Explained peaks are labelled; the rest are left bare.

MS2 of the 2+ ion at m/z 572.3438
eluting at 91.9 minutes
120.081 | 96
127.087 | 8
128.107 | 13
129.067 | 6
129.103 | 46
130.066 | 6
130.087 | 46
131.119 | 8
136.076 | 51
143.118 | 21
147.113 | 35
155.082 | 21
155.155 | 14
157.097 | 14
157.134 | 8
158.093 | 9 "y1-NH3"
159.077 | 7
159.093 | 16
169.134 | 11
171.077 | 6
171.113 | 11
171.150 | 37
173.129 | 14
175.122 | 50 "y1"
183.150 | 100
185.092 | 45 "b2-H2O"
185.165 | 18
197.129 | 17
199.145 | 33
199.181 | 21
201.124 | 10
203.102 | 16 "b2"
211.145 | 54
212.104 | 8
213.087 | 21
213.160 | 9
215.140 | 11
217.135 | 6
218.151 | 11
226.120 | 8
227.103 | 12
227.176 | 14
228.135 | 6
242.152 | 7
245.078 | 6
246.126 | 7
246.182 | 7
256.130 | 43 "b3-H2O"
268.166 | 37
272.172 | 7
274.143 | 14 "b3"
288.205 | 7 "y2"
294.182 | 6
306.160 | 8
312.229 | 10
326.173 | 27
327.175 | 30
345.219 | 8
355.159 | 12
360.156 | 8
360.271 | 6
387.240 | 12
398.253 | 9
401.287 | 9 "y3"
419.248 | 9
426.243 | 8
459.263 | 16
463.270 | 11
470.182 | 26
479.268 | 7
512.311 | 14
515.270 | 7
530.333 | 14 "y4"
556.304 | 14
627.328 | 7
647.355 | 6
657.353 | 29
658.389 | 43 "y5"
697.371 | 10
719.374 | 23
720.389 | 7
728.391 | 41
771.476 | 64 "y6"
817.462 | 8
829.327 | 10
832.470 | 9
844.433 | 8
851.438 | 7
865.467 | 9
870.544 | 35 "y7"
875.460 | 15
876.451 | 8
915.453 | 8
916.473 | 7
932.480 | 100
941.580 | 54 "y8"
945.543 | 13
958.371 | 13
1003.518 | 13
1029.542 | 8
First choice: TTAVIQELLR
Match confidence: high
Chemical formula: C50H90N14O16
Theoretical neutral mass: 1142.6659 Da
Matched intensity: 21%
Bond coverage: 8 of 9
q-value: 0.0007
Species: Bombyx mori
Measured neutral mass: 1142.673 Da

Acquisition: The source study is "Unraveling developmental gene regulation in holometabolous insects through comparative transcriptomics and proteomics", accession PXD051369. The origin of the sample is Bombyx mori. Conditions of this sample: material: whole animal; time: pupa, day 3 post-pupation; stage: pupa. Digest: trypsin. The fragmentation method was HCD, and the measurements were made on Orbitrap Exploris 480.